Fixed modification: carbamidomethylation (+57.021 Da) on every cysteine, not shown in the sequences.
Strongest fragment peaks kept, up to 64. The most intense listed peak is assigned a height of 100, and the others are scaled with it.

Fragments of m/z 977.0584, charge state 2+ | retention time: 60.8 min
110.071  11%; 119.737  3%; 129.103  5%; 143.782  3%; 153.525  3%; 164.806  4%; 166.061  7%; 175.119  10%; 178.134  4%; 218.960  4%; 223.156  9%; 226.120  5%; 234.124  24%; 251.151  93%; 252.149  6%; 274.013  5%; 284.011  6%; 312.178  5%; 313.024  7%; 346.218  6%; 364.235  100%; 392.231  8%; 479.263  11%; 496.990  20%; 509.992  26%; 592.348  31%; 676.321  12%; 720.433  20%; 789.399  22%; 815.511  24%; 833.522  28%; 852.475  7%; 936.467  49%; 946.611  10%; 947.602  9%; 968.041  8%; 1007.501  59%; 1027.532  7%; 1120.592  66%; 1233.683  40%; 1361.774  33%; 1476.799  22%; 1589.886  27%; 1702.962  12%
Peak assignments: y1 +R (175.119), y2 +H (312.178), y6 (676.321), y7 +L (789.399), y8 +F (936.467), y9 +A (1007.501), y10 +L (1120.592), y11 +L (1233.683), y12 +K (1361.774), y13 +D (1476.799), y14 +L (1589.886), y15 +L (1702.962), b2 +LH (251.151), b3 +L (364.235), b5 +LD (592.348), b6 +K (720.433), b7 +L (833.522), b8 +L (946.611), b3-H2O (346.218), b7-H2O (815.511), a2 (223.156), p-H2O++ (968.041), int. HLLD (479.263), imm H (110.071)
Candidate sequences:
1. LHLLDKLLAFLYSGGHR	very high
Formula: C92H145N25O22 | Monoisotopic mass: 1952.0996 Da | Explained intensity: 81% | Backbone bonds with an ion: 12 of 16 | From protein: Chromodomain-helicase-DNA-binding protein 1-like (CHD1L, Q86WJ1)

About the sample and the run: The sample comes from Homo sapiens. Digestion of the proteins employed trypsin. Fragmentation | HCD.